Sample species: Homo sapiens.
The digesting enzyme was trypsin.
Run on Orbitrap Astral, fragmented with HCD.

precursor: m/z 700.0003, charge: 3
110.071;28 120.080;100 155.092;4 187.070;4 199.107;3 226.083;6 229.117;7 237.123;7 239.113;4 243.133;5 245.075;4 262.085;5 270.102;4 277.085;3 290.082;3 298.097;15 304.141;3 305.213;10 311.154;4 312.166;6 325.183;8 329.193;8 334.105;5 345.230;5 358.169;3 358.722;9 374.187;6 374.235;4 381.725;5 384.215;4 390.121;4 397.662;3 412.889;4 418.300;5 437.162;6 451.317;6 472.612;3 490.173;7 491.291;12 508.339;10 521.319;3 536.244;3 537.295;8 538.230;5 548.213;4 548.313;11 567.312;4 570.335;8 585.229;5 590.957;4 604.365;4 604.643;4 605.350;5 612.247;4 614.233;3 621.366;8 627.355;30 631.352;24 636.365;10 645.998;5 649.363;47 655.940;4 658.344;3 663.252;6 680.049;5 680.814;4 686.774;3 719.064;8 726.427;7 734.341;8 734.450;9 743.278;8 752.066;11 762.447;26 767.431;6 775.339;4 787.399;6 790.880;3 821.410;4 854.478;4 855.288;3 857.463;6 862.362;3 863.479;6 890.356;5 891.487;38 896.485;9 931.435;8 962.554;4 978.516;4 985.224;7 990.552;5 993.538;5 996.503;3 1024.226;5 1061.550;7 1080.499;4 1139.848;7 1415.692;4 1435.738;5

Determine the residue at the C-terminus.
A (alanine).

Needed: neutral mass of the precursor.
2096.979 Da, the result of (m/z minus 1.00728) times 3.

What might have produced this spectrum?
(+304.21)-WGTIEVENTTHC(+57.02)EFA [99%]

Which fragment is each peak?
237.123,y2
663.252,y5
491.291,b1
548.313,b2
649.363,b3
762.447,b4
891.487,b5
990.552,b6
1435.738,b10
931.435,b13 2+
631.352,b3-H2O
621.366,a3
734.450,a4
962.554,a6
110.071,immonium H
120.080,immonium F
305.213,cleaved tag

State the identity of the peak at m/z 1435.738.
The signal at m/z 1435.738 corresponds to b10, namely the first 10 residues (WGTIEVENTT), charge 1+.

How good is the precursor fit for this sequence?
The calculated m/z comes out at 700.0005, for an error of -0.3 ppm.

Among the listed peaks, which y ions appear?
y2 and y5.

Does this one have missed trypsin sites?
Missed sites: 0.